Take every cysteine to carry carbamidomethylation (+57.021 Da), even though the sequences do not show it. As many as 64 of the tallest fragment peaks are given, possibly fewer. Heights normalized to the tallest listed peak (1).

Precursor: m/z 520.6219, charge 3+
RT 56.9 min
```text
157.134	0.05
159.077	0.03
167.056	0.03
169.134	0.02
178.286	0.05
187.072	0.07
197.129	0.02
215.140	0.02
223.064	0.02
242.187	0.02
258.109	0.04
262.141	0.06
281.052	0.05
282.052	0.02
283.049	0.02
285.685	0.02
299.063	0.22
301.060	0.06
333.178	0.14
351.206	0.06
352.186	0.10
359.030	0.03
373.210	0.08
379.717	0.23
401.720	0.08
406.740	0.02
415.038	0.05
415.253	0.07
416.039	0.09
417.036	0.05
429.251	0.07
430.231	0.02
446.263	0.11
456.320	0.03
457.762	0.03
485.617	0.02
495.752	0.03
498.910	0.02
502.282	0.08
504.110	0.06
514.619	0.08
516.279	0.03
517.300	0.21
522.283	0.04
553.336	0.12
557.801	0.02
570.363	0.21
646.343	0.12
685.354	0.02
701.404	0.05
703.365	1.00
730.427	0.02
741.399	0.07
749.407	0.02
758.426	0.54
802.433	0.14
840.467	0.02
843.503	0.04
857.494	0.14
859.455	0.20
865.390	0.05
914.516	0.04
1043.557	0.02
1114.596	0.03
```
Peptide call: KITLNMGVGEAIADK
Confidence: 0.99
Could also be: none
Backbone bonds with an ion: 11 of 14 | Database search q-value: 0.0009 | Protein match: Large ribosomal subunit protein uL5 (rplE, P62401)
Annotation:
mz,ion
262.141,y2+
333.178,y3+
446.263,y4+
517.300,y5+
646.343,y6+
703.365,y7+
352.186,y7++
802.433,y8+
401.720,y8++
859.455,y9+
430.231,y9++
495.752,y10++
242.187,b2+
456.320,b4+
570.363,b5+
285.685,b5++
701.404,b6+
351.206,b6++
758.426,b7+
379.717,b7++
857.494,b8+
429.251,b8++
914.516,b9+
457.762,b9++
1043.557,b10+
522.283,b10++
1114.596,b11+
557.801,b11++
685.354,y7-H2O+
553.336,b5-NH3+
741.399,b7-NH3+
840.467,b8-NH3+
730.427,a7+
514.619,precursor-H2O+++
159.077,GE-CO internal
187.072,GE internal
197.129,IT-H2O internal
215.140,IT internal
258.109,GEA internal

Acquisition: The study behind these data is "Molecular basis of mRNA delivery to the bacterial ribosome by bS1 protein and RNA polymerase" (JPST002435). The material is from Escherichia coli. The sample: fraction: peptide SEC fraction 10. Protease for the digest: trypsin. Mass spectrometer Orbitrap Fusion Lumos, fragmentation HCD.